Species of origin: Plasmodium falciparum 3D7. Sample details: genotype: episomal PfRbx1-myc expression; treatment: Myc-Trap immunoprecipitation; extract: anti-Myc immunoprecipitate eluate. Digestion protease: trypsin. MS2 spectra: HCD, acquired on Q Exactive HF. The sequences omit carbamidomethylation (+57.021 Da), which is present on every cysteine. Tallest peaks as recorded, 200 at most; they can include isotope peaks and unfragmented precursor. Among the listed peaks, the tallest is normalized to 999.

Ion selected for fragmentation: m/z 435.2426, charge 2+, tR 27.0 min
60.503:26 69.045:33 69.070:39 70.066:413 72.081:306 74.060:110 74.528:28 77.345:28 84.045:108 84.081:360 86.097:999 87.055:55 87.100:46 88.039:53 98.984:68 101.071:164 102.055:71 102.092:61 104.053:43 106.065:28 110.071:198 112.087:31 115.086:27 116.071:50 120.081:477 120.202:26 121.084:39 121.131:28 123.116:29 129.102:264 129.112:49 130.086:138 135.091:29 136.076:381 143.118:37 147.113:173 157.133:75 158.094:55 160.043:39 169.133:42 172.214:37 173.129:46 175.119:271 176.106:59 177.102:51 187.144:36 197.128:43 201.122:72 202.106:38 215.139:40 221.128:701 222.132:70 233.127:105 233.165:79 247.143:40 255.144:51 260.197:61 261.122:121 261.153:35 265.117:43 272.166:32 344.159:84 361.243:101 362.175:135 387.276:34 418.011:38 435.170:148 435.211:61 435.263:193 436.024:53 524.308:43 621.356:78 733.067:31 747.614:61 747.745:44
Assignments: imm(P) (70.066), a1 (74.060), imm(K-NH3) (84.081), imm(L/I) (86.097), imm(L/I) isotope (87.100), imm(F) (120.081), imm(F) isotope (121.084), y1-H2O (129.102), y1-NH3 (130.086), imm(Y) (136.076), y1 (147.113), internal TL-CO (187.144), internal TL-H2O (197.128), internal TL (215.139), a2 (221.128), a2 isotope (222.132), internal PY-CO (233.127), y2 (260.197), internal PY (261.122), internal YT (265.117), y3 (361.243), y4 (524.308), y5 (621.356)
First choice: TFPYTLK
Confidence: 0.95
Alternative assignments: nothing close
Calculated mass: 868.4695 Da; Explained intensity: 58%; Bonds covered: 5 of 6; From protein: RuvB-like helicase (PF3D7_1106000, Q8IIU3); Species: Plasmodium falciparum; Measured neutral mass: 868.471 Da